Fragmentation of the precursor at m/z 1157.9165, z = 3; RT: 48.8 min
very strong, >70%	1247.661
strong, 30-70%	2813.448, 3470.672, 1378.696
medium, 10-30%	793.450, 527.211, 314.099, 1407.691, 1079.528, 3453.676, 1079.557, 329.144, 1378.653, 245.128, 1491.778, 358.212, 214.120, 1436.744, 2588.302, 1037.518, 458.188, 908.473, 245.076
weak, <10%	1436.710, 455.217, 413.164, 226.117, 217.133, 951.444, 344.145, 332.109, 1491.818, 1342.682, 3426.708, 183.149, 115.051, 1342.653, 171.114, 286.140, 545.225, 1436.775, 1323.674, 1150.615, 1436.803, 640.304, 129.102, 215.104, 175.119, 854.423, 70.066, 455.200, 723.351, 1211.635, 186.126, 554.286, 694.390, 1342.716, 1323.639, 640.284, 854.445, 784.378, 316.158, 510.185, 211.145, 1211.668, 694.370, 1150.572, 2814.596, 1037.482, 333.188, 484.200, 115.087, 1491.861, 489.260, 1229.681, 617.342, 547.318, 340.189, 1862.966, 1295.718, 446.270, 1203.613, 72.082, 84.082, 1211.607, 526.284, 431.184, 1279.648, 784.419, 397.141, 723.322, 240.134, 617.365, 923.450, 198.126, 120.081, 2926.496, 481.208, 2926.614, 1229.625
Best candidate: (carb)-AVDESIPQPERDVEKPFLMPIEDVFTITGR
Match confidence: 85%
Alternatives: -
Modifications: carbamylation on the N-terminus
Calculated mass: 3470.7392 Da
Explained intensity: 43%
Bonds covered: 17 of 29
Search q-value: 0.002
Precursor neutral mass: 3470.728 Da
Matched peaks: imm P (70.066), imm V (72.082), imm K-NH3 (84.082), b1 (115.051), imm F (120.081), y1 (175.119), a2 (186.126), b2 (214.120), internal-DES-H2O (314.099), y3-NH3 (316.158), b3 (329.144), internal-DES (332.109), y3 (333.188), internal-PIE (340.189), internal-VDE (344.145), internal-PFL (358.212), y4 (446.270), b4 (458.188), b5-H2O (527.211), b5 (545.225), y5 (547.318), b6-H2O (640.284), y6 (694.390), y7 (793.450), y8 (908.473), y9 (1037.518), y10 (1150.615), y11 (1247.661), y12 (1378.696), y13 (1491.778)

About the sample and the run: Origin (species): Streptomyces globisporus. Sample details: material: mycelium; setting: rhizosphere isolate of wild medicinal plants; medium: ISP-4 broth; time: 3 days growth; extract: intracellular proteins, tryptic digest. The protease here was trypsin. The peptides were measured on TripleTOF 5600.